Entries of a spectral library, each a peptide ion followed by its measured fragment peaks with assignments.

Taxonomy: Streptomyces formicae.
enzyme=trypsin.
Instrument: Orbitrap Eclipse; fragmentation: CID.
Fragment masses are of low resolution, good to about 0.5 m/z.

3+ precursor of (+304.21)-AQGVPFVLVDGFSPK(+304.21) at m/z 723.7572
427.31 5
451.32 7 y1
502.28 8 b7^2
502.84 7
527.33 5 y7^2
548.38 100 y2
549.39 33 y2+i
558.76 14
559.27 15 b8^2
608.38 20 b9^2
608.88 23
609.36 23
635.41 34 y3
636.37 13 y3+i
658.87 75
660.35 25 b4
661.32 10 b4+i
671.43 6
672.33 9
694.32 12 b11^2
694.96 26
712.11 10
767.86 14 b12^2
768.57 47
797.92 5
802.86 10
811.39 32
811.88 87 b13^2
812.42 26
822.35 6
839.51 8 y5
861.45 5
954.49 6 y6
962.50 5
963.47 5
1003.57 5 b7
1004.63 7
1021.50 14
1117.65 6
1217.60 6
P(correct): 99%